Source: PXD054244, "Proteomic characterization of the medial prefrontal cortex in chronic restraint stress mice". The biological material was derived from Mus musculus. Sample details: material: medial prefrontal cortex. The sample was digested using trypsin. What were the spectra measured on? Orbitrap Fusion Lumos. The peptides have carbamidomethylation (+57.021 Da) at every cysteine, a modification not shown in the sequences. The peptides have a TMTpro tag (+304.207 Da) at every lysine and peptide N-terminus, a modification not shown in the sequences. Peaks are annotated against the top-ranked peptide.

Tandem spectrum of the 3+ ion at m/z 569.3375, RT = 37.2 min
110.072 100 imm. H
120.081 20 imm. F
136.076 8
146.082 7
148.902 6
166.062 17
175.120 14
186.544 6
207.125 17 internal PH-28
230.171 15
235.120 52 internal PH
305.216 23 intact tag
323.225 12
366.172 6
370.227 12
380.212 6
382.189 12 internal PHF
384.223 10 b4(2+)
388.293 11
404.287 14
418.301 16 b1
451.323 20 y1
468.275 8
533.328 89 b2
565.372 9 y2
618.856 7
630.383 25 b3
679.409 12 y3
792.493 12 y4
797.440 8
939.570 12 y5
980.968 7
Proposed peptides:
  LDPHFLNNK (confident, 99%)
Modified residues: only the fixed ones; Calculated mass: 1704.9808 Da; Precursor error: +5.8 ppm; Explained intensity: 73%